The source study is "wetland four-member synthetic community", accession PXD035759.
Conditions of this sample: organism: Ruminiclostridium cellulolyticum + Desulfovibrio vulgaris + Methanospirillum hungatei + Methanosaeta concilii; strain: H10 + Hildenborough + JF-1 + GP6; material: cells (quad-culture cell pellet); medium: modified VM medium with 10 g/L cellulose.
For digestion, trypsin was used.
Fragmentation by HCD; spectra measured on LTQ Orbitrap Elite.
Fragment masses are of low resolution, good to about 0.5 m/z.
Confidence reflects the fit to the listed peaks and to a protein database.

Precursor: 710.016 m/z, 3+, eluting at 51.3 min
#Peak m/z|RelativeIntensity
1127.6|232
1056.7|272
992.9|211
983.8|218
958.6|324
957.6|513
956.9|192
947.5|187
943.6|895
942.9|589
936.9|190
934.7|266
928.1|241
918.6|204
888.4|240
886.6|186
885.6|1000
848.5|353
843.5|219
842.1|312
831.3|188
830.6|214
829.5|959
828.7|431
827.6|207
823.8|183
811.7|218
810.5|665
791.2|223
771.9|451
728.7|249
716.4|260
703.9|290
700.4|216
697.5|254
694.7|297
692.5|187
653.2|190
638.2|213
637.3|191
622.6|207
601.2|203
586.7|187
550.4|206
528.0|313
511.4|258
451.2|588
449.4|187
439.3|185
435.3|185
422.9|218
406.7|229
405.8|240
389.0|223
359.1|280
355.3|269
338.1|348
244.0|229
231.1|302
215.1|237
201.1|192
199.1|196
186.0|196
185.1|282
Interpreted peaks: 244.0 is b3, 359.1 is b4, 405.8 is y6 2+, 435.3 is y3, 528.0 is b12-H2O 2+, 550.4 is y4, 586.7 is b13 2+, 771.9 is y14 2+, 810.5 is y6, 811.7 is y6 iso1, 828.7 is y15 2+, 885.6 is y16 2+, 942.9 is y17 2+, 957.6 is y7, 958.6 is y7 iso1, 992.9 is y18 2+, 1056.7 is y8, 1127.6 is y9
Best hit: SGVDLDGN(deam)GGKAVFPYDFLR 90%
Modified residues: deamidation on N8 | Formula: C96H142N24O31 | Share of listed intensity explained: 35% | Bonds covered: 11 of 19 | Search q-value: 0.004 | Source protein: Uncharacterized protein (Ccel_3182, B8I0E6) | Position in protein: 206-225 | Organism: Ruminiclostridium cellulolyticum | Observed mass: 2127.026 Da